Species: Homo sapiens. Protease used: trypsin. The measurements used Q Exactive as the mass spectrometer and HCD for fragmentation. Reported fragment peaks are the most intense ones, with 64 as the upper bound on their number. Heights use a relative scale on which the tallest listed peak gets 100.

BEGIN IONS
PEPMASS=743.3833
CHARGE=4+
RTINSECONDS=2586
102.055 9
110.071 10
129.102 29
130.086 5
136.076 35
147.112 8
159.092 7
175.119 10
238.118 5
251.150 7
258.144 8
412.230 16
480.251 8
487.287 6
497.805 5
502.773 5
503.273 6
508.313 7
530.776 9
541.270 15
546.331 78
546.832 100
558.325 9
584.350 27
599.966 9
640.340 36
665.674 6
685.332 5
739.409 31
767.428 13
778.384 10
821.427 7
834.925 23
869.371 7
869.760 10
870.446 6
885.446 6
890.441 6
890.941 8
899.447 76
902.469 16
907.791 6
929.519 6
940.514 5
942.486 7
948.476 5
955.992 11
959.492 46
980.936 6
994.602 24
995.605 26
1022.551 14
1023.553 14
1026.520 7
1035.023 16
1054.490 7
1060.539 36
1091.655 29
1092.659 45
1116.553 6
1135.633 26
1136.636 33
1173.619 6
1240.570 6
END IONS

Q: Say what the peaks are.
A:
| m/z | ion |
|---|---|
| 147.112 | y1 +K |
| 412.230 | y3 +HQ |
| 541.270 | y4 +E |
| 640.340 | y5 +V |
| 739.409 | y6 +V |
| 902.469 | y7 +Y |
| 959.492 | y8 +G |
| 480.251 | y8^2+ |
| 1060.539 | y9 +T |
| 530.776 | y9^2+ |
| 1173.619 | y10 +I |
| 487.287 | b5 |
| 558.325 | b6 +A |
| 929.519 | b9 +WGK |
| 778.384 | b15^2+ |
| 834.925 | b16^2+ +L |
| 899.447 | b17^2+ +E |
| 599.966 | b17^3+ |
| 955.992 | b18^2+ +I |
| 1035.023 | b20^2+ +TG |
| 1116.553 | b21^2+ +Y |
| 129.102 | y1-H2O |
| 130.086 | y1-NH3 |
| 258.144 | y2-NH3 |
| 885.446 | y7-NH3 |
| 890.441 | b17-H2O^2+ |
| 890.941 | b17-NH3^2+ |
| 1026.520 | b20-NH3^2+ |
| 102.055 | immonium E |
| 110.071 | immonium H |
| 136.076 | immonium Y |
| 159.092 | immonium W |

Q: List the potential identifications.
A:
- KSASLAWGKPHYDGGLEITGYVVEHQK	near certain
Probably mixed in: ALEKEPVPSALPPSLIPPSKR, 3+, precursor 742.77. Ions: y1 175.119, y5 584.350, b7 767.428, y9 994.602, b10 1022.551, y10 1091.655, b11 1135.633